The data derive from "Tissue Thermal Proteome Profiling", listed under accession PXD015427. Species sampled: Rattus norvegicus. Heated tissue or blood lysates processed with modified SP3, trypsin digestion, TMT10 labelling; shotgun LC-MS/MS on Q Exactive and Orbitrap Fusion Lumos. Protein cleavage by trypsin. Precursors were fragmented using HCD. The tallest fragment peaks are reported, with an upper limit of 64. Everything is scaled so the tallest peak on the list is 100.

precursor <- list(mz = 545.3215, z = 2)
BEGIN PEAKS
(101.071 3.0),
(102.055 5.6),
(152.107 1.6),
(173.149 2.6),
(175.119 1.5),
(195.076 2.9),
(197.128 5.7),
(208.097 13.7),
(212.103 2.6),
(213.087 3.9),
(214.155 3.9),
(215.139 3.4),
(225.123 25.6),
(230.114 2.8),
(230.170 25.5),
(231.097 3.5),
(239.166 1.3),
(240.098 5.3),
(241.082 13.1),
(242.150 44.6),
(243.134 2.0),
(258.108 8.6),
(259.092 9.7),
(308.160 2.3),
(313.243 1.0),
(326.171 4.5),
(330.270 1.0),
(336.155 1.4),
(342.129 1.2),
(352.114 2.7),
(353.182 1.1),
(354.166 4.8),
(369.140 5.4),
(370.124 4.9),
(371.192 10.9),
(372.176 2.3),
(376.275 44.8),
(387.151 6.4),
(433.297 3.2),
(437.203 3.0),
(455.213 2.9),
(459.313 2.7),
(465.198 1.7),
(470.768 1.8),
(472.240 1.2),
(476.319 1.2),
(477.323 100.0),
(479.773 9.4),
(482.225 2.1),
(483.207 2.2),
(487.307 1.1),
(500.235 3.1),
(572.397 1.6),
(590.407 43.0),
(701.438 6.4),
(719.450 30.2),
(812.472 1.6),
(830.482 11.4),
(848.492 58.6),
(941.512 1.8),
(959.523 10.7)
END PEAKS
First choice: LQEEITK[TMT6plex]
Conf.: more likely than not, 65%
Also possible: LQEELTK[TMT6plex] (less likely, 35%)
The sequence fits with Ile and with Leu.
Measured neutral mass: 1088.628 Da
Annotation (best match): imm. Q (101.07); imm. E (102.06); int IT-H2O (197.13); a2 (214.16); int IT (215.14); b2-NH3 (225.12); int QE-CO (230.11); whole tag (230.17); int EE-CO (231.10); int QE-H2O (240.10); int EE-H2O (241.08); b2 (242.15); int EI (243.13); int QE (258.11); int EE (259.09); b3-H2O (353.18); b3-NH3 (354.17); int QEE-H2O (369.14); b3 (371.19); int EEI (372.18); y1 (376.28); int QEE (387.15); y2-H2O (459.31); a4 (472.24); y2 (477.32); y6-H2O^2 (479.77); b4-H2O (482.23); b4-NH3 (483.21); b4 (500.24); y3-H2O (572.40); y3 (590.41); y4-H2O (701.44); y4 (719.45); y5-H2O (830.48); y5 (848.49); y6-NH3 (959.52)